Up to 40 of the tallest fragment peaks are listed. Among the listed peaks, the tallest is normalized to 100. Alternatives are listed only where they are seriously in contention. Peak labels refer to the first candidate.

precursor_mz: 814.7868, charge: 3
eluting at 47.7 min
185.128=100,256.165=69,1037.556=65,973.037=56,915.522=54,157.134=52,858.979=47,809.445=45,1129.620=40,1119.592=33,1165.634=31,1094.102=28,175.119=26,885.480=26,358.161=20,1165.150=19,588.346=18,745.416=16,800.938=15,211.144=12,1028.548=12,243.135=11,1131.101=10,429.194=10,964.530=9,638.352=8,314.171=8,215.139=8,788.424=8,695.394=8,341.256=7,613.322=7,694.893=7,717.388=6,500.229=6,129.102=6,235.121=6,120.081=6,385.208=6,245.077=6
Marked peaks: y1+ = 175.119, y5+ = 588.346, y6+ = 717.388, y7+ = 788.424, y8+ = 885.480, y10+ = 1119.592, y11++ = 638.352, y12++ = 694.893, y13++ = 745.416, y14++ = 809.445, y15++ = 858.979, y16++ = 915.522, y17++ = 973.037, y18++ = 1037.556, y19++ = 1094.102, y20++ = 1129.620, b2+ = 185.128, b3+ = 256.165, b6+ = 613.322, y14-NH3++ = 800.938, y17-NH3++ = 964.530, y18-H2O++ = 1028.548, a2+ = 157.134, internal TL = 215.139, internal PH = 235.121, internal LE = 243.135, internal ED = 245.077, internal ALE = 314.171, internal LED = 358.161, internal AALE = 385.208, y12++ isotope = 695.394
Assignment: IAALEDLVQTLRPHPAEATLQR (firm)
Mods: none
Calculated mass: 2441.3391 Da
Bonds covered: 16 of 21
Neutral mass: 2441.339 Da
Stretches of unproven order: I1-A2, P13-H14, A18-Q21

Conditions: Experimental condition: run type: standard. Precursors were fragmented using HCD. The peptides are synthetic standards.